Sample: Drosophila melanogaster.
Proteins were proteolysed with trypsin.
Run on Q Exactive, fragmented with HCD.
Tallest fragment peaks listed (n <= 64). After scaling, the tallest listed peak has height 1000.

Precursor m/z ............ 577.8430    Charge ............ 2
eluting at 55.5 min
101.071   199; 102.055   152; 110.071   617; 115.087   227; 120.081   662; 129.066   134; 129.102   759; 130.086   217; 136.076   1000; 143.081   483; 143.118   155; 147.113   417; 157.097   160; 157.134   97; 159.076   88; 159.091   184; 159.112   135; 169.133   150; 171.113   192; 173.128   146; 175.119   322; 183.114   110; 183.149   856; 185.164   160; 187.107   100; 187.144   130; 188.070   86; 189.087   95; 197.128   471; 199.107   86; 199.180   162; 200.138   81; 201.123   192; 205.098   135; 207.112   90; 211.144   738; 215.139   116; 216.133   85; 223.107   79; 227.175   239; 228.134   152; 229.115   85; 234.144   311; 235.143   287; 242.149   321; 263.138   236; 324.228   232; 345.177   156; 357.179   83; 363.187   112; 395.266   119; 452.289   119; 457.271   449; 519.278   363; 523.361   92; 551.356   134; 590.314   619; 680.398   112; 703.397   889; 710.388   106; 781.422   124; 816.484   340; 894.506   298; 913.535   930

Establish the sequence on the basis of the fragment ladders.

The precursor m/z of 577.8430 at charge 2+ translates to a neutral mass of 1153.671 Da.

Reading the y ions from the C-terminus, with water plus a proton (19.018) as the start:
y1 147.113: +128.095 = K
y2 234.144: +87.031 = S
y3 363.187: +129.043 = E
y 519.278: +156.091 = a gap (could be R, or G + V, in either order)
y 590.314: +71.036 = A
y 703.397: +113.083 = L/I
y 816.484: +113.087 = L/I
y 913.535: +97.051 = P
MH+ exceeds the last y ion by 241.14, corresponding to a gap (could be L/I + Q, in either order)

Series: b; read from: N-terminus; start: a proton (1.007):
b2 143.081: +142.074 = perhaps A + A
b3 242.149: +99.068 = V
b5 452.289: +210.140 = a gap (could be L/I + P, in either order)

From these steps alone: {142.074}VPLLA{156.091}ESK. Leu and Ile weigh the same, so both are written L.

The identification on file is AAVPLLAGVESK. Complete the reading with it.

AA accounts for the 142.074 gap (calc. 142.074).
GV accounts for the 156.091 gap (calc. 156.090).
Peptide mass: 1153.671 Da (calculated).

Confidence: 99%
Matched peaks: 102.055 -> imm. E | 115.087 -> a2 | 129.102 -> y1-H2O | 130.086 -> y1-NH3 | 143.081 -> b2 | 147.113 -> y1 | 216.133 -> y2-H2O | 228.134 -> int. AGV | 234.144 -> y2 | 242.149 -> b3 | 324.228 -> int. PLL | 345.177 -> y3-H2O | 357.179 -> int. AGVE | 363.187 -> y3 | 395.266 -> int. PLLA | 452.289 -> b5 | 457.271 -> y9++ | 519.278 -> y5 | 551.356 -> int. PLLAGV | 590.314 -> y6 | 703.397 -> y7 | 816.484 -> y8 | 913.535 -> y9